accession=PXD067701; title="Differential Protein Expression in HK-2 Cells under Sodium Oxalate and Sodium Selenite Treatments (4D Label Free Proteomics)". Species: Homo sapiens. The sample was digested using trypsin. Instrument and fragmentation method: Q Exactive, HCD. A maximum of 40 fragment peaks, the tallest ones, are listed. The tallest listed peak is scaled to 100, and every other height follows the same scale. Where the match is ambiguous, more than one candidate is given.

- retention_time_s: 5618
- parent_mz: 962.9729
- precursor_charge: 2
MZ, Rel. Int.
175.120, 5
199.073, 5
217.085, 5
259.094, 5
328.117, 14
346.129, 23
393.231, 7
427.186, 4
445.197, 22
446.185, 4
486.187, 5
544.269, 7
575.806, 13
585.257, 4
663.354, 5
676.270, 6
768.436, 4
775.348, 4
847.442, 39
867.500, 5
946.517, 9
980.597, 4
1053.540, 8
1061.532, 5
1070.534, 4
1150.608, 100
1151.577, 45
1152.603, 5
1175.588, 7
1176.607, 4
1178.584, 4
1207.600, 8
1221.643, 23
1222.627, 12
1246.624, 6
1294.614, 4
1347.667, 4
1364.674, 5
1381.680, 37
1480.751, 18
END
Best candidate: DTEVVC(+57.02)APPTAYIDFAR
Probability correct: 99%
Modified residues: carbamidomethylation on C6
Elemental formula: C85H129N21O28S
Monoisotopic mass: 1923.9037 Da
Precursor mass error: +14.3 ppm
Explained intensity: 60%
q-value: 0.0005
Taxon: Homo sapiens
Precursor neutral mass: 1923.931 Da
Assigned peaks:
175.12 → y1
199.07 → b2-H2O
217.09 → b2
328.12 → b3-H2O
346.13 → b3
393.23 → y3
427.19 → b4-H2O
445.20 → b4
544.27 → b5
575.81 → y10 2+
775.35 → b7
1053.54 → y9
1150.61 → y10
1221.64 → y11
1364.67 → y12-NH3
1381.68 → y12
1480.75 → y13